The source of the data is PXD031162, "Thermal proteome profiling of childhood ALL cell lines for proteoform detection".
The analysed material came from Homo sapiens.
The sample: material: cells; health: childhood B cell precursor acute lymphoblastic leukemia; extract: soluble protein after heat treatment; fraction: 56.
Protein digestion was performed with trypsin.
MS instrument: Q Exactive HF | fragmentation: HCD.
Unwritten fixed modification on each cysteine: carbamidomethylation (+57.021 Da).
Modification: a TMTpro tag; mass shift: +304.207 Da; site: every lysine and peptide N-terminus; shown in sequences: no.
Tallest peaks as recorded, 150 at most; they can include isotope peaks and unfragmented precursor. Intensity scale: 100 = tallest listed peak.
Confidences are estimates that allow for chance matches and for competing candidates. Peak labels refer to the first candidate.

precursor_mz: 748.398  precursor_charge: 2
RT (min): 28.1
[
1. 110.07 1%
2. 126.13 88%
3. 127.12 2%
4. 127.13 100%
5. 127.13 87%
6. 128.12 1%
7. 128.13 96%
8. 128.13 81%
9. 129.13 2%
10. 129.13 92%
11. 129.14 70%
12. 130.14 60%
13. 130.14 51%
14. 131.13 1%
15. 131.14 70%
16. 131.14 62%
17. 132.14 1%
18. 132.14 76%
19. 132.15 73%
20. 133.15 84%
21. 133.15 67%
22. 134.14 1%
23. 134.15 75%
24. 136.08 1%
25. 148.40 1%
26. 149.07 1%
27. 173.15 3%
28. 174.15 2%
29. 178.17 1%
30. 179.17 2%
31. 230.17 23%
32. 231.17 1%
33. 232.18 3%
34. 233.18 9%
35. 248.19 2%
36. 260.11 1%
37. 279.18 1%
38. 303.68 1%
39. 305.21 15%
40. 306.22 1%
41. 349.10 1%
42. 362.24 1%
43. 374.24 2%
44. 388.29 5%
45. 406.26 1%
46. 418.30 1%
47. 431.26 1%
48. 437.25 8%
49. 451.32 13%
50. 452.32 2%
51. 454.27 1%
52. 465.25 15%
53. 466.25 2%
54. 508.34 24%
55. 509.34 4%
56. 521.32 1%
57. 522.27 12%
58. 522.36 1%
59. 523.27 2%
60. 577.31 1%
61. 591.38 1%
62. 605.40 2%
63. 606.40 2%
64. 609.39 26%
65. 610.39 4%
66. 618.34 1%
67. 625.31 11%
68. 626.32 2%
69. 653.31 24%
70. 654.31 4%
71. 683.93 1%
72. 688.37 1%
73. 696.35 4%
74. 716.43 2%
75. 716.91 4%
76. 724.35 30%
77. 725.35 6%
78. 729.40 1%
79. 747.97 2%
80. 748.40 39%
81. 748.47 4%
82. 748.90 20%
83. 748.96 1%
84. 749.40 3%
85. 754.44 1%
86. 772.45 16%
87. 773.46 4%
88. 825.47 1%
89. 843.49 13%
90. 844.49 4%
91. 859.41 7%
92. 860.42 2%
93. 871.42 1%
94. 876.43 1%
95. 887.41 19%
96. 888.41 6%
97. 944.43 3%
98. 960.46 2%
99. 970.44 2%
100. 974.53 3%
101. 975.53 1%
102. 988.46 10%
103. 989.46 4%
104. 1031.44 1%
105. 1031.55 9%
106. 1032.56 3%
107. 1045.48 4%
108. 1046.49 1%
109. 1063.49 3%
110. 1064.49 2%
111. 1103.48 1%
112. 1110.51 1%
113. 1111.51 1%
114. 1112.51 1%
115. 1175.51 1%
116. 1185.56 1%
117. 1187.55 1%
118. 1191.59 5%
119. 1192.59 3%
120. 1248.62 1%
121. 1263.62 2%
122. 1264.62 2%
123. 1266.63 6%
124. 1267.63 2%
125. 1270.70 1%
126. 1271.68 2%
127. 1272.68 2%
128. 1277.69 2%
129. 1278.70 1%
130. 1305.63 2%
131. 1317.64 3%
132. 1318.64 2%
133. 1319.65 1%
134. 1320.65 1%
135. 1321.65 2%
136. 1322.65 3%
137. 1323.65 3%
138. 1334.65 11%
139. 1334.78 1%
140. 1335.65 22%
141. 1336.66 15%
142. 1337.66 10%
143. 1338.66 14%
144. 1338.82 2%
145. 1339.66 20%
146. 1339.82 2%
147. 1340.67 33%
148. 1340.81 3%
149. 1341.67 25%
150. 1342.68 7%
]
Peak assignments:
  451.32 y1 +K
  508.34 y2 +G
  609.39 y3 +T
  772.45 y4 +Y
  843.49 y5 +A
  974.53 y6 +M
  1031.55 y7 +G
  465.25 b1 +C
  522.27 b2 +G
  653.31 b3 +M
  724.35 b4 +A
  887.41 b5 +Y
  988.46 b6 +T
  1045.48 b7 +G
  591.38 y3-H2O
  754.44 y4-H2O
  970.44 b6-H2O
  437.25 a1
  625.31 a3
  696.35 a4
  859.41 a5
  960.46 a6
  748.40 prec 2+
  260.11 internal GMA
  136.08 imm Y
  305.21 whole tag
  126.13 reporter
  127.12 reporter
  127.13 reporter
  127.13 reporter
  128.12 reporter
  128.13 reporter
  128.13 reporter
  129.13 reporter
  129.13 reporter
  129.14 reporter
  130.14 reporter
  130.14 reporter
  131.13 reporter
  131.14 reporter
  131.14 reporter
  132.14 reporter
  132.14 reporter
  132.15 reporter
  133.15 reporter
  133.15 reporter
  134.14 reporter
  134.15 reporter
  306.22 whole tag M+1
  452.32 y1 M+1
  466.25 b1 M+1
  509.34 y2 M+1
  523.27 b2 M+1
  610.39 y3 M+1
  626.32 a3 M+1
  654.31 b3 M+1
  725.35 b4 M+1
  748.90 prec 2+ M+1
  749.40 prec 2+ M+2
  773.46 y4 M+1
  844.49 y5 M+1
  860.42 a5 M+1
  888.41 b5 M+1
  975.53 y6 M+1
  989.46 b6 M+1
  1032.56 y7 M+1
  1046.49 b7 M+1
Peptide: CGMAYTGK
Probability: 0.99
Other contenders: none
Chemical formula: C52[13C]14H108N12[15N]4O18S2; Calculated mass: 1494.7820 Da; Cleavages seen: 7 of 7; Cleavage: one end was not made by the enzyme; Order taken from the database: none